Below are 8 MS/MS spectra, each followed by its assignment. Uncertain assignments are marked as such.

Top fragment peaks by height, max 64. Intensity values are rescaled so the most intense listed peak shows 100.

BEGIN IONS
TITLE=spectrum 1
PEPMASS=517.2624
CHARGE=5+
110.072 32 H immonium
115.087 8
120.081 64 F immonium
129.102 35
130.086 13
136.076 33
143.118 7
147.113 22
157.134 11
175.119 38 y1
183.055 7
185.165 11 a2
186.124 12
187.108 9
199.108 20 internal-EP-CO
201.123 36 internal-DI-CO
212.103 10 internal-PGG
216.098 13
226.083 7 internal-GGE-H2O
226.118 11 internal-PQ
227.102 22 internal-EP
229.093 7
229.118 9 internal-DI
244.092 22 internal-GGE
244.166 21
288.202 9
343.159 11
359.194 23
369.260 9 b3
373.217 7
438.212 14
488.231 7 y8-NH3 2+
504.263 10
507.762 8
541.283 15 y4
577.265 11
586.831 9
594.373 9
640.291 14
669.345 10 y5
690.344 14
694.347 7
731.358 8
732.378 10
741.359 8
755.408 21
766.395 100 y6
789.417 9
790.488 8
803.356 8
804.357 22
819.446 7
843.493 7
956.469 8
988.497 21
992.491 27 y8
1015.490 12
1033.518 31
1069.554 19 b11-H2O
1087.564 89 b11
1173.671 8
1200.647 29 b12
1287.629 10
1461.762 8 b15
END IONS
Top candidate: VLRPPGGGHTDIFGGEPEPQQTHR
Estimated confidence: highly likely
Mods: none; Error: -1.1 ppm; Bonds covered: 9 of 23; Residues the ladder does not order: V1-R3, P4-D11, F13-G15, P17-E18, Q21-H23

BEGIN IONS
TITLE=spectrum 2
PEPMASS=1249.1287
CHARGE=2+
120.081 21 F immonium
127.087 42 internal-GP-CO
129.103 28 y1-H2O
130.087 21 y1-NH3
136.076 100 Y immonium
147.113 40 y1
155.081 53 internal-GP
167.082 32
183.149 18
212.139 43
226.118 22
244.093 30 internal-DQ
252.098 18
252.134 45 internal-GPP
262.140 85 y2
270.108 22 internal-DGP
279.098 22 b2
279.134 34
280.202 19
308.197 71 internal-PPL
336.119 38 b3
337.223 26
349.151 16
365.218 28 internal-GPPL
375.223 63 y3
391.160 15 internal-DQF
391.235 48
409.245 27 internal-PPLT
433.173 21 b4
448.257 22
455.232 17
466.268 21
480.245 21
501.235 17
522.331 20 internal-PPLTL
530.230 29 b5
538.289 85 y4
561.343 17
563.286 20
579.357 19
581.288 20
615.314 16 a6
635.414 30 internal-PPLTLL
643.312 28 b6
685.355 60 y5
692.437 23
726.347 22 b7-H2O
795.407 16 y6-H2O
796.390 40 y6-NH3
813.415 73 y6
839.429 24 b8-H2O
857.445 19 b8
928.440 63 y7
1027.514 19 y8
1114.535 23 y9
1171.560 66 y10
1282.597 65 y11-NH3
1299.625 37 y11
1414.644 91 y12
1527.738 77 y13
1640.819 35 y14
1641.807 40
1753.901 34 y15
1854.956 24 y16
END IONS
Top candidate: YDGPPLTLLIDQGSVDQFYLDK
Estimated confidence: almost certain
Mods: none; Error: +0.2 ppm; Bonds covered: 20 of 21; Residues the ladder does not order: Y1-D2

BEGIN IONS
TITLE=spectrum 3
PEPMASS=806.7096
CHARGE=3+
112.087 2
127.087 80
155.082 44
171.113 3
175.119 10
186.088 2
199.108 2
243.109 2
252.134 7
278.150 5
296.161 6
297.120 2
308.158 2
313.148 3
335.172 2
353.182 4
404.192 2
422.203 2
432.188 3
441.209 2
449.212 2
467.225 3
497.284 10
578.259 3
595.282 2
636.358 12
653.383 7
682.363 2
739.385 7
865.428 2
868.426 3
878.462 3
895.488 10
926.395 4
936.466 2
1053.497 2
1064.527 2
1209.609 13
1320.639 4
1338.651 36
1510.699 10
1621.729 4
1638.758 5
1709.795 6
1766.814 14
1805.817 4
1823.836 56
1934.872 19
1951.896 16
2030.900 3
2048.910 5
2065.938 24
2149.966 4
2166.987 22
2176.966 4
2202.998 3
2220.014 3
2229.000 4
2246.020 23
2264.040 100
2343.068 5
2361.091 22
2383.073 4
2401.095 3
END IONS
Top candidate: not identified

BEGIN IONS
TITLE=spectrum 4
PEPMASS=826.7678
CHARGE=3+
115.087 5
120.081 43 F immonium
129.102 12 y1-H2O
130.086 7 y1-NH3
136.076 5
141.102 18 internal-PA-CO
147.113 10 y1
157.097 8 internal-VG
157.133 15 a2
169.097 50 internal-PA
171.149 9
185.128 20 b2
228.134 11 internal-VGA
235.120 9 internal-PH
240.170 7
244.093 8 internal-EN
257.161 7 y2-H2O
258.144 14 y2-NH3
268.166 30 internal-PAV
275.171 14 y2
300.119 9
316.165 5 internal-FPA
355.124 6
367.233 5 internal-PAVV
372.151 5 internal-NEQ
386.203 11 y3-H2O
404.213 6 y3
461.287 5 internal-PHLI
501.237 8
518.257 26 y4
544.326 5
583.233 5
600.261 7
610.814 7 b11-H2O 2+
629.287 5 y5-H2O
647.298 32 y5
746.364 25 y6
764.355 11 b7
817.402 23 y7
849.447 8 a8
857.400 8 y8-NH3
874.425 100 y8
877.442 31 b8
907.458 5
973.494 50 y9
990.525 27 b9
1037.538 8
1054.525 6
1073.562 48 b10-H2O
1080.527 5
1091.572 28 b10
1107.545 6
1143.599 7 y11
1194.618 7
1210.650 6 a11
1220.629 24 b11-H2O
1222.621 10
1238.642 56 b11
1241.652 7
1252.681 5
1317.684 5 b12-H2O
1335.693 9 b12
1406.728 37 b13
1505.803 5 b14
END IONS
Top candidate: LAEDTPHLITFPAVVGAVENEQK
Estimated confidence: almost certain
Mods: none; Error: +0.6 ppm; Bonds covered: 17 of 22; Residues the ladder does not order: L1-A2, E3-H7

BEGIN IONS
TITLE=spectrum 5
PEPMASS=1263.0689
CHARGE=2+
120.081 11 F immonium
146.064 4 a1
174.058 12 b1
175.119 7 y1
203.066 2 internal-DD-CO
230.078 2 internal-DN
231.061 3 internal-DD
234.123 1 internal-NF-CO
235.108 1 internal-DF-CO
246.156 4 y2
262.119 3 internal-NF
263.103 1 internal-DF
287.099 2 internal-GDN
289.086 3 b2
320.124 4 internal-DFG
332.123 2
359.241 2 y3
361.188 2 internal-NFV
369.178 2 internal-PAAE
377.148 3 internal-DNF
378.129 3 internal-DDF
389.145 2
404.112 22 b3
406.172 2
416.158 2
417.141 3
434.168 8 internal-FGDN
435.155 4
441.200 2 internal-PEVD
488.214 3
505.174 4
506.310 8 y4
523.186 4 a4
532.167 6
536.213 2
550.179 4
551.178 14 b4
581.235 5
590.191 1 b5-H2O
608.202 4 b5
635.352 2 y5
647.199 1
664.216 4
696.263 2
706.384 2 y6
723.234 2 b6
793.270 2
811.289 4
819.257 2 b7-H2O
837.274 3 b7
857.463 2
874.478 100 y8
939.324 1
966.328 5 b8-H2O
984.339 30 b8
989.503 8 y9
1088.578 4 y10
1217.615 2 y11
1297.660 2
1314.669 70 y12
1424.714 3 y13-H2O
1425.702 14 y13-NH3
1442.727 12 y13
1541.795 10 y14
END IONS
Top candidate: (ac)-MDDFGDNFVQPEVDPAAEFLAR
Estimated confidence: almost certain
Mods: acetylation on the N-terminus; Error: +0.6 ppm; Bonds covered: 20 of 21; Residues the ladder does not order: P15-A16

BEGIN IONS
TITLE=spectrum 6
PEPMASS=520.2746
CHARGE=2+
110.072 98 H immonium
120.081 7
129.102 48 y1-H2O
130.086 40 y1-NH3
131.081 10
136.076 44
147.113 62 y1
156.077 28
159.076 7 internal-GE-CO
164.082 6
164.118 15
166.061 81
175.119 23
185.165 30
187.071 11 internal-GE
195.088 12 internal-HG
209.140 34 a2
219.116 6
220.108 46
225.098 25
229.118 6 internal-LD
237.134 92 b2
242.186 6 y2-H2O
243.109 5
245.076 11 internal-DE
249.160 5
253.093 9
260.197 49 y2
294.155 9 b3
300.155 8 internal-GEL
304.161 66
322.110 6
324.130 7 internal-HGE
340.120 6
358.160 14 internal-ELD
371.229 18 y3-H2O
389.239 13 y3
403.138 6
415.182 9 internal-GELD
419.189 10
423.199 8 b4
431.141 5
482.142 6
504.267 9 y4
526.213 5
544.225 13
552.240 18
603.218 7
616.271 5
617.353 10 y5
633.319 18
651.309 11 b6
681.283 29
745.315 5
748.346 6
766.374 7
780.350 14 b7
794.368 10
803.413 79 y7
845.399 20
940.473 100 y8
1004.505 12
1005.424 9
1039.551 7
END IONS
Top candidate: VHGELDELK
Estimated confidence: almost certain
Mods: none; Error: +0.1 ppm; Bonds covered: 8 of 8; Residues the ladder does not order: none

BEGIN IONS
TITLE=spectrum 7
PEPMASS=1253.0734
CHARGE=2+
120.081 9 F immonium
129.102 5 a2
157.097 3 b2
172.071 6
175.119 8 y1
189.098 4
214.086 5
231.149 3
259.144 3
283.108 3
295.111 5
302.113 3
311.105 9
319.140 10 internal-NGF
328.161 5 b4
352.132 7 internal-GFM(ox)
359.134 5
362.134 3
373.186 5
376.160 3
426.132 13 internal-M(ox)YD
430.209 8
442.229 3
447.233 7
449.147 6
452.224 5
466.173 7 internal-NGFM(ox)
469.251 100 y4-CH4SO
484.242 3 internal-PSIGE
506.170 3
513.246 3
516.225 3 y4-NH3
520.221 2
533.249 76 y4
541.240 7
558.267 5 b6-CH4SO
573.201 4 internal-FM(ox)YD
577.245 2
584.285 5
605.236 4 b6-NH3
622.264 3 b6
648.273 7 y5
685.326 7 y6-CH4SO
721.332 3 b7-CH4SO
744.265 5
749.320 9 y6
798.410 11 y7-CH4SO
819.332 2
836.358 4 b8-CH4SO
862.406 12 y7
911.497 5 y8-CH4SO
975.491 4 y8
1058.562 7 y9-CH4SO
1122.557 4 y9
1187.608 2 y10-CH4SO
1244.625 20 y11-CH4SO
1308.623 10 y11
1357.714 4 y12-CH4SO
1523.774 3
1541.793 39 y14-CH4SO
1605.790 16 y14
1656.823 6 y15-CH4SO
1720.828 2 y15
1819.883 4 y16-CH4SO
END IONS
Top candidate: GVNGFM(ox)YDPSIGEFILTDPNM(ox)R
Estimated confidence: almost certain
Mods: oxidation on M6 and oxidation on M21; Error: -1.2 ppm; Bonds covered: 13 of 21; Residues the ladder does not order: G1-V2, N3-G4, F5-M6, P9-I11, G12-E13, P19-M21

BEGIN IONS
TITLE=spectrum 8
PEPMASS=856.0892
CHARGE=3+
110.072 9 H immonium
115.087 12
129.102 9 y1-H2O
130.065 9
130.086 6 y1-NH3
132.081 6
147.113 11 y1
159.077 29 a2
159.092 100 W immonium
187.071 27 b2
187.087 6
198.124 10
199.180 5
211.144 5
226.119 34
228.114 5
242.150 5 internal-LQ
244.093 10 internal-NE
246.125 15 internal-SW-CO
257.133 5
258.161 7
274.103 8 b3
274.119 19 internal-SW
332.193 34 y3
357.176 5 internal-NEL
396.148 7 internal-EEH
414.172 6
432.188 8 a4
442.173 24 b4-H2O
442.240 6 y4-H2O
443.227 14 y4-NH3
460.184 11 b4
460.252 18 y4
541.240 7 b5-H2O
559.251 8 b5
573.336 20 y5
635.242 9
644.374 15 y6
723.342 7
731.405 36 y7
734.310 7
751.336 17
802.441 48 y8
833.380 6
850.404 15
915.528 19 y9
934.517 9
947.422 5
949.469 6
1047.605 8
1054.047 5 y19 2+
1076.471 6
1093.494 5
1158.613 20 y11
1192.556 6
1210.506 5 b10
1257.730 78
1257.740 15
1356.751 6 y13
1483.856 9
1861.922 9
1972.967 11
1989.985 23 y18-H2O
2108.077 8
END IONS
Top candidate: DASWVQQEEHVVNELASALQGQK
Estimated confidence: almost certain
Mods: none; Error: -0.1 ppm; Bonds covered: 14 of 22; Residues the ladder does not order: D1-A2, Q6-H10, N13-E14, G21-Q22

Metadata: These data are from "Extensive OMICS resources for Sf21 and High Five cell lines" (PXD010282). Species in the dataset: Spodoptera frugiperda and Trichoplusia ni. Peptides were generated by digestion with trypsin. Peaks come from MaxQuant's processed lists, in which most multiply charged fragments are given as 1+.